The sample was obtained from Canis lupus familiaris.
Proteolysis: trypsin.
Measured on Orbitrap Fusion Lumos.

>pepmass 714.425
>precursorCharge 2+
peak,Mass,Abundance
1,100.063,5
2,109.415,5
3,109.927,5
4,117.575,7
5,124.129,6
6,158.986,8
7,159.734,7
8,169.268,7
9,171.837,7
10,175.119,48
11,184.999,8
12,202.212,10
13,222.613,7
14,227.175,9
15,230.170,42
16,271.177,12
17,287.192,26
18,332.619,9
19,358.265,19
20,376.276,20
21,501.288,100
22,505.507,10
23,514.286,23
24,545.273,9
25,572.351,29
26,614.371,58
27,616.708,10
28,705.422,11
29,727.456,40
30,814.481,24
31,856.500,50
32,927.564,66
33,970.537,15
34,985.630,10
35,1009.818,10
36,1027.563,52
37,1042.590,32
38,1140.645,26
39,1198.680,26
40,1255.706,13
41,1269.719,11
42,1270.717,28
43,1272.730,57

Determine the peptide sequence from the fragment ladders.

The precursor at m/z 714.425, charge 2+, has a neutral mass of 1426.835 Da.

y ions read from the C-terminal end; the starting point is water plus a proton (19.018):
y1 175.119: +156.101 = R
y? 572.351: +397.232 = an unread stretch
y? 814.481: +242.130 = perhaps E + L/I (order unknown)
y? 927.564: +113.083 = L/I
y? 1042.590: +115.026 = D
Beyond the last y ion, up to the whole peptide (MH+): 385.25 = perhaps R, or G + V, after taking off the terminal +229.16 (order unknown)

Here is the b series, read from the N-terminus and starting from a proton (1.007):
b1 287.192: +286.185 = G with the terminal +229.16
b3 501.288: +214.096 = perhaps D + V (order unknown)
b4 614.371: +113.083 = L/I
b5 727.456: +113.085 = L/I
b6 856.500: +129.044 = E
b7 970.537: +114.037 = N
b8 1027.563: +57.026 = G
b9 1140.645: +113.082 = L/I
The last b ion falls 269.19 short of MH+ minus water, which corresponds to perhaps L/I + R (order unknown)

Given the precursor mass, the b ion at 287.192 and the y ion at 1042.590 break bonds that are 99.07 apart: V
Given the precursor mass, the b ion at 1140.645 and the y ion at 175.119 break bonds that are 113.09 apart: L/I

[+229.1629]-GVDLLENGLLR is the matched peptide, and its calculated mass is 1426.835 Da. The masses do not tell L from I, so that choice is not read from the ladders.

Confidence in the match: almost certain, 99%
Peak labels:
- y1, 175.119
- y5, 572.351
- y7, 814.481
- y8, 927.564
- y9, 1042.590
- b1, 287.192
- b3, 501.288
- b4, 614.371
- b5, 727.456
- b6, 856.500
- b7, 970.537
- b8, 1027.563
- b9, 1140.645
- y2-17, 271.177
- a2, 358.265
- prec-18(2+), 705.422
- int(LL), 227.175
- whole tag, 230.170